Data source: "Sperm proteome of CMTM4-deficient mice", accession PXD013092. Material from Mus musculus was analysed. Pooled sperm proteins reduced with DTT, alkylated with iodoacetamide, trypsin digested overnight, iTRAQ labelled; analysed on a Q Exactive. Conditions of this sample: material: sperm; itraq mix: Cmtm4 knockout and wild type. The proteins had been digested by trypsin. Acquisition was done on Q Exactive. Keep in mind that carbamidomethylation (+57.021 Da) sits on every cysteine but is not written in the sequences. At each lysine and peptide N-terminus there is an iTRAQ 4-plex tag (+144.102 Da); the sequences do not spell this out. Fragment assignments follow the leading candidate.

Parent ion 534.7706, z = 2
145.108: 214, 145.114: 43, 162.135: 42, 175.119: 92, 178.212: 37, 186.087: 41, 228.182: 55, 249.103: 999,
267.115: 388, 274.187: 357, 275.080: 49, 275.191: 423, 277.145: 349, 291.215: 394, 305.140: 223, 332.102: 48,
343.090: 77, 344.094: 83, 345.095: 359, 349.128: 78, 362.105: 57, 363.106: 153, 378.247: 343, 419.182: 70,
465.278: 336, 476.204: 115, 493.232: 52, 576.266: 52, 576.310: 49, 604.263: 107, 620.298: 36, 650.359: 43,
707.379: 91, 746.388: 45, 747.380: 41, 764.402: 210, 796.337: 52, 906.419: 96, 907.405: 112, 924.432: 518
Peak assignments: 145.108: tag ion | 186.087: int. GQ | 274.187: y1-NH3+ | 277.145: a1+ | 291.215: y1+ | 305.140: b1+ | 378.247: y2+ | 419.182: b3+ | 465.278: y3+ | 476.204: b4+ | 576.266: a5+ | 576.310: y4-NH3+ | 604.263: b5+ | 650.359: y5+ | 707.379: y6+ | 746.388: y7-H2O+ | 747.380: y7-NH3+ | 764.402: y7+
Potential peptides:
1. CGGGQSSK (high, 99%)
Precursor mass error: -0.6 ppm
Explained intensity: 44%
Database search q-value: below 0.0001
Measured neutral mass: 1067.527 Da
Stretches of unproven order: none